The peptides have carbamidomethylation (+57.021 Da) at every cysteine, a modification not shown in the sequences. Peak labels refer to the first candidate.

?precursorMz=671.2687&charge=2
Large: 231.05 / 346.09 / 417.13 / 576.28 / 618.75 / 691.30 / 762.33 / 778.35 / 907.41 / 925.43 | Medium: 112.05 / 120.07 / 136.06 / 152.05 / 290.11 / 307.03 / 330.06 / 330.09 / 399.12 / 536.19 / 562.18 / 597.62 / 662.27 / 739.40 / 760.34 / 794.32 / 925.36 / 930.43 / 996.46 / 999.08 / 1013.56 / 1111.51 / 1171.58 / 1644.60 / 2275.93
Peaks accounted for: y5 (576.28), y6 +D (691.30), b3 +DDD (346.09), b4 +A (417.13), y7-H2O (760.34), b4-H2O (399.12), precursor-H2O++ (662.27)
Match: DDDAFSDSQADR
Match confidence: 0.90
Mods: none | Formula: C52H76N16O26 | Explained intensity: 27% | Cleavages seen: 4 of 11 | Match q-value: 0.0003 | Measured neutral mass: 1340.523 Da

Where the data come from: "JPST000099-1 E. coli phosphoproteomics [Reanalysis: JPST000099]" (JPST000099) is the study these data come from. Sample origin: Escherichia coli. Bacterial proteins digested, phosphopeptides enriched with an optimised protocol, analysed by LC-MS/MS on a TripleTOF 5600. Conditions of this sample: extract: phosphopeptide enrichment. The sample was digested using trypsin. Acquisition was done on TripleTOF 5600.